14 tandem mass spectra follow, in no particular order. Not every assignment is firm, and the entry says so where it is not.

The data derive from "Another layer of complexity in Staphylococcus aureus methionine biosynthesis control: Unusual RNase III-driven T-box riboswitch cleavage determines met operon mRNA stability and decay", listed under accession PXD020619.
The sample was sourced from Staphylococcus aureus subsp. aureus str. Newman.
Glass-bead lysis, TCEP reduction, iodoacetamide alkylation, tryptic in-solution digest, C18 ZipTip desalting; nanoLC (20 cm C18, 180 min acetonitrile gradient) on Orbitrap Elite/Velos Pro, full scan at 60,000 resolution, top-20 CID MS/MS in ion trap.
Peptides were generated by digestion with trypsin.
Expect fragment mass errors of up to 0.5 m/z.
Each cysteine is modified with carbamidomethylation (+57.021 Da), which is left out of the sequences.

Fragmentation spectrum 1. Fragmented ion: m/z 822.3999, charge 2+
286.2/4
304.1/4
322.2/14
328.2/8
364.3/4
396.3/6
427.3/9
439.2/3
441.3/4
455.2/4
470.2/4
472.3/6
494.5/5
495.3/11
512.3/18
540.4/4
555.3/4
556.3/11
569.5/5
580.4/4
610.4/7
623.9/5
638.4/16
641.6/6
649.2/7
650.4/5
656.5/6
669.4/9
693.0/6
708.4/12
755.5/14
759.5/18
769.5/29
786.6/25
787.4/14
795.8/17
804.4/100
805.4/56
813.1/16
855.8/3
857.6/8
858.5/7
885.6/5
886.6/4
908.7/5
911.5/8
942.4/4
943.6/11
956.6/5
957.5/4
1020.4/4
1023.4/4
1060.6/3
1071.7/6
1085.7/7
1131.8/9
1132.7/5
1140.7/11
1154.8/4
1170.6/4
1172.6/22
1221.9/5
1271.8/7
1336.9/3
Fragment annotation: no ion series assigned
Best match: no peptide assigned

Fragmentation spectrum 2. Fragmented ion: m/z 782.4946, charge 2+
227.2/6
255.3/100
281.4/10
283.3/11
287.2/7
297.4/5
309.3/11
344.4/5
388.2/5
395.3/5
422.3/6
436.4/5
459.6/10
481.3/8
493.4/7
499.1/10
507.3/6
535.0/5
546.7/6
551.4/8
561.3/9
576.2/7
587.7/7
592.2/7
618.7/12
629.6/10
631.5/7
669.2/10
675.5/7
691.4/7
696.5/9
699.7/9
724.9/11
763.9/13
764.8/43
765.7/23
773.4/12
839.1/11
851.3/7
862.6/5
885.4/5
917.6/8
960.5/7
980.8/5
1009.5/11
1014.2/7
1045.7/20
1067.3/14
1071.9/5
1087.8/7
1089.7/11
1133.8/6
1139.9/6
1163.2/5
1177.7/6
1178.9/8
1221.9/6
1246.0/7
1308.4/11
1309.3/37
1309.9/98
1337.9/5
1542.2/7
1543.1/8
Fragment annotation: no ion series assigned
Best match: unknown

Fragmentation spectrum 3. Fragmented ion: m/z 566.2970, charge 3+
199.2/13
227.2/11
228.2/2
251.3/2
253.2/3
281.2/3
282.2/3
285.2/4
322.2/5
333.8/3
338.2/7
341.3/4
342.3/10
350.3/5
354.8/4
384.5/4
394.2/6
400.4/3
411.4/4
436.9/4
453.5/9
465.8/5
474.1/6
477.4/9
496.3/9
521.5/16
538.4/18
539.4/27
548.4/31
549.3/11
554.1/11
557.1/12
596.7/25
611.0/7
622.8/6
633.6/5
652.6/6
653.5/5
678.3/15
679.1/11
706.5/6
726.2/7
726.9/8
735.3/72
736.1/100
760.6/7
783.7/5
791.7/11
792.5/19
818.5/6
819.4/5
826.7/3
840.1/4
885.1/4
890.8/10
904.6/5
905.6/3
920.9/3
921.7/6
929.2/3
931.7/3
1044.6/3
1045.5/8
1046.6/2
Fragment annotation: no ion series assigned
Best match: none found

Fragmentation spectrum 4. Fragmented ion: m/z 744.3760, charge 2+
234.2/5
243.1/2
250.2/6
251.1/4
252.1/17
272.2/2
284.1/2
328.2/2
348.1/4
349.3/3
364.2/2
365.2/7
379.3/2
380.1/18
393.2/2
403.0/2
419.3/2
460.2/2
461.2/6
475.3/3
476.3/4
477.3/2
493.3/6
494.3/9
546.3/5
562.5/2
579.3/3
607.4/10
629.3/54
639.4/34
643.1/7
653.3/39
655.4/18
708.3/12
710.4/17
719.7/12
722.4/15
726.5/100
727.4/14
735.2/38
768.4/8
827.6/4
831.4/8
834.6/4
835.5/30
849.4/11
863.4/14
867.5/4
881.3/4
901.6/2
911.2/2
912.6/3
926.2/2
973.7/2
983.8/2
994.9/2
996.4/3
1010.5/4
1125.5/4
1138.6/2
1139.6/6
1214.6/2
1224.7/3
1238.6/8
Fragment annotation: no ion series assigned
Best match: none found

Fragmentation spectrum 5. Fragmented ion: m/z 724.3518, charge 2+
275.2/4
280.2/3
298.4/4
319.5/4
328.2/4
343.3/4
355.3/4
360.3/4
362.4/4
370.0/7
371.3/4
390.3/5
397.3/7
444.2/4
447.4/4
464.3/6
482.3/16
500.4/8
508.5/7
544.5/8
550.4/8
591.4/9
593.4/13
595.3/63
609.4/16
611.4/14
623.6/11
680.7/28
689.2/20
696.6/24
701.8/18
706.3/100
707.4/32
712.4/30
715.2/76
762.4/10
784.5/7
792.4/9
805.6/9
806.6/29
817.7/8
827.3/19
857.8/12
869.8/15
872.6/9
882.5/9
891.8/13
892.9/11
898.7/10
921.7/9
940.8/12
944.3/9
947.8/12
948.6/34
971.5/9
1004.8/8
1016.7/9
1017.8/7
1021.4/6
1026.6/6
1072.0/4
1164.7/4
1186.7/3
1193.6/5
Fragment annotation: no ion series assigned
Best match: no reliable match

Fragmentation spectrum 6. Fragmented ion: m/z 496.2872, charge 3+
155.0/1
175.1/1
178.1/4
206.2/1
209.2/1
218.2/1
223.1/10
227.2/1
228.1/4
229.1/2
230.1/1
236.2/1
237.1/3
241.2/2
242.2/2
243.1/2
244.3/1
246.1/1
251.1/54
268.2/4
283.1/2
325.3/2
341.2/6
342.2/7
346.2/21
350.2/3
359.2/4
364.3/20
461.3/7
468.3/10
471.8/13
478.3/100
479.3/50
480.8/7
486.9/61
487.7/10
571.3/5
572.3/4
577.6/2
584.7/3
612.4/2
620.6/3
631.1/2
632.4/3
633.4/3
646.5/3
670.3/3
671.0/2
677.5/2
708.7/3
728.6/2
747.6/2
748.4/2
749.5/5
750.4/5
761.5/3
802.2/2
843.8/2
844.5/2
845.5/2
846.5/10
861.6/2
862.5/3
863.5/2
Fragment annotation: no ion series assigned
Best match: unidentified

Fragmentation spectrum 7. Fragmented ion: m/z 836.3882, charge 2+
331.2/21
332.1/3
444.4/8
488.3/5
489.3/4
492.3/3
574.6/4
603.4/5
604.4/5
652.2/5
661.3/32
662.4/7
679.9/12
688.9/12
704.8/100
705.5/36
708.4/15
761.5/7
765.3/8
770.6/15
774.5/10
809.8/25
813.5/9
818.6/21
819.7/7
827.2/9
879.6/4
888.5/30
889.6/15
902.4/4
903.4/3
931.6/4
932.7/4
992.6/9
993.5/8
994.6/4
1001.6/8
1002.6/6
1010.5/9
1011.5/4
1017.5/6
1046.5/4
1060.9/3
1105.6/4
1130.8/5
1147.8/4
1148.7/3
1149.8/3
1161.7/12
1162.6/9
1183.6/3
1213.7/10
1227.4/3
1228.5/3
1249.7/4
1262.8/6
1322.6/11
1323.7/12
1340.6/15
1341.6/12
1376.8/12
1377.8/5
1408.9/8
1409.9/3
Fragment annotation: no ion series assigned
Best match: no reliable match

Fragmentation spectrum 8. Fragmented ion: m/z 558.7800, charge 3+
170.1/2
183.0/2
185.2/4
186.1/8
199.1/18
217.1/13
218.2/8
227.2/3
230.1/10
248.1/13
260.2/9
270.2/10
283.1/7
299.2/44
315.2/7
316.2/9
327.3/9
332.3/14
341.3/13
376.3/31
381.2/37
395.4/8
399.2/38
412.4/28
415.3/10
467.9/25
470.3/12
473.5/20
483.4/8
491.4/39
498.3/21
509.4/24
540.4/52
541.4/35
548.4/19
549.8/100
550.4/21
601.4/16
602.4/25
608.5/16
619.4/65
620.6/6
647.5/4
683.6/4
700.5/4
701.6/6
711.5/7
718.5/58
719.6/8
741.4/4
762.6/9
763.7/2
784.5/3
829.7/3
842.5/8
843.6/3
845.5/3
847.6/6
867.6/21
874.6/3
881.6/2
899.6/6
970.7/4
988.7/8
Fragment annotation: no ion series assigned
Best match: not identified

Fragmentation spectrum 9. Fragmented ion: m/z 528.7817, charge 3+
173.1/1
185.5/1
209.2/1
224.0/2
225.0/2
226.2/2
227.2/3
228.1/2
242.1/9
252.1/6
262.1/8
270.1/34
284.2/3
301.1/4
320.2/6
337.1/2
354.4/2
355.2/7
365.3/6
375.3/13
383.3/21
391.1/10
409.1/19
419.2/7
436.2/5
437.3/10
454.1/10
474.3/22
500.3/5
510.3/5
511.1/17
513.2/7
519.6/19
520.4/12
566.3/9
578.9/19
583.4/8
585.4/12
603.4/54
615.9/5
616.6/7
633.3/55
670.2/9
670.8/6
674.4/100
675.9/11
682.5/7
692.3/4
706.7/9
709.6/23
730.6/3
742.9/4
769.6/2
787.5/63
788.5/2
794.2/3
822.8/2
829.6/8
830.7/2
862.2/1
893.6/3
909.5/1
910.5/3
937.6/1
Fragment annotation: no ion series assigned
Best match: unknown

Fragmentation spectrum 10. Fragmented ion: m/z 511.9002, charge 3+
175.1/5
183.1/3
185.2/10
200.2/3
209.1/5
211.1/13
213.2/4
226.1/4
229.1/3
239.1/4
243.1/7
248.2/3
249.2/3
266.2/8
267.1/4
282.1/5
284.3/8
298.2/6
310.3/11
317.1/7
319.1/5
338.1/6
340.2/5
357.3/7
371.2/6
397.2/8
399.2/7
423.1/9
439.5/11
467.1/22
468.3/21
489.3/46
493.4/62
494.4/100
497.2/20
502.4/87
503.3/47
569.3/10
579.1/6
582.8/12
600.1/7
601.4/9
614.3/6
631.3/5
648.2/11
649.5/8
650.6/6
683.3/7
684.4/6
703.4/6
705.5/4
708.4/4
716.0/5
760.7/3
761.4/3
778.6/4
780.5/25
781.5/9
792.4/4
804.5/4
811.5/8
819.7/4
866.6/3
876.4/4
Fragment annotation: no ion series assigned
Best match: no confident match

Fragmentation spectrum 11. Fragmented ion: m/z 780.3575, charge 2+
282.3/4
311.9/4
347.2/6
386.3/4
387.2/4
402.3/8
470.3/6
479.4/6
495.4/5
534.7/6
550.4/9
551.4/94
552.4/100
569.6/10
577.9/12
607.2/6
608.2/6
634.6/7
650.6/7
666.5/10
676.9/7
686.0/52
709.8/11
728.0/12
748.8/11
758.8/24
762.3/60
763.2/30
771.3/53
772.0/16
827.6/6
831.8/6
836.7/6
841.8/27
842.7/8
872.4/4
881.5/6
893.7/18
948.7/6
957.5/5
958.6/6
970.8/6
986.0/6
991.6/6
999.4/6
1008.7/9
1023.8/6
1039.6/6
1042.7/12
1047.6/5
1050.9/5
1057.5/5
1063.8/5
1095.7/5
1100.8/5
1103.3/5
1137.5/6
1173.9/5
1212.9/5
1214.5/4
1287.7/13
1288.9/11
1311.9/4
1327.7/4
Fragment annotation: no ion series assigned
Best match: unassigned

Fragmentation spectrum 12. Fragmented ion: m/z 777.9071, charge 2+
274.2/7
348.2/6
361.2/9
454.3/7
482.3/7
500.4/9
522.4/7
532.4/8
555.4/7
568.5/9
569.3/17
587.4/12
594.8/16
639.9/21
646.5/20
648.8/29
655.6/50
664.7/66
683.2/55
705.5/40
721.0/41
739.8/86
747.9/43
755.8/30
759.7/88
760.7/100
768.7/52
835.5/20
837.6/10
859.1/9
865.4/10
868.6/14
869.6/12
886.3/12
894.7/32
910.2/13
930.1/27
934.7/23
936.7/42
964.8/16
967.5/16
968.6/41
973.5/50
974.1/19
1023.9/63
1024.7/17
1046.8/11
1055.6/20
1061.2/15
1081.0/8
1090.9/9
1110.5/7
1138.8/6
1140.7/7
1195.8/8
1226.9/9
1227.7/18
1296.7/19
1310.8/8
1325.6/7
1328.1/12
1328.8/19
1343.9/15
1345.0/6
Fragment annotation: no ion series assigned
Best match: unidentified

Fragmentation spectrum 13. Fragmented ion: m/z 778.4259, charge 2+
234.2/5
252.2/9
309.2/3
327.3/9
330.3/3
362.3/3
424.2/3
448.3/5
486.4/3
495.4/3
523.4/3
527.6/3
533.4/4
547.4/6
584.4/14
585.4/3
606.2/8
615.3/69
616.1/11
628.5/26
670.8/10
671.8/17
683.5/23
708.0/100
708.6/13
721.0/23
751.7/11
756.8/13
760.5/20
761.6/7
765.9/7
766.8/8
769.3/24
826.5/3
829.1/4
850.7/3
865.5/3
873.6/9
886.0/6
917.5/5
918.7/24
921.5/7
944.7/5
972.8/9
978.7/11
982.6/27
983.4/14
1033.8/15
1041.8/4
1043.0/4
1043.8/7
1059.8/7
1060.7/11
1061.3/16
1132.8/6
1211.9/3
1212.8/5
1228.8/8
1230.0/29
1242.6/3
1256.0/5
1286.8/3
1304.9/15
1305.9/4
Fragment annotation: no ion series assigned
Best match: unknown

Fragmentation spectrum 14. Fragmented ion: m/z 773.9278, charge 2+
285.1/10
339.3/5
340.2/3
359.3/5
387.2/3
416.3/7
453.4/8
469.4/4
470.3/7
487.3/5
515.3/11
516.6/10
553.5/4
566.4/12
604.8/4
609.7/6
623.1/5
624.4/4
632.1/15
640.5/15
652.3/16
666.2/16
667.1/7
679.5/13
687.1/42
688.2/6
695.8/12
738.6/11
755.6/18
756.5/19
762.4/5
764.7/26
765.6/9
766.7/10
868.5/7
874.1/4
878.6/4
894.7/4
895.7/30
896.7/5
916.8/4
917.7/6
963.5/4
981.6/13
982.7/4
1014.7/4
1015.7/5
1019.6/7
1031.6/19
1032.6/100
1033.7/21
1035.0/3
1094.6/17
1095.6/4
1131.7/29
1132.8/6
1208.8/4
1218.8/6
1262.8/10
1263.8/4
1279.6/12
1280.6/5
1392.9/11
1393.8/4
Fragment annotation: no ion series assigned
Best match: no peptide assigned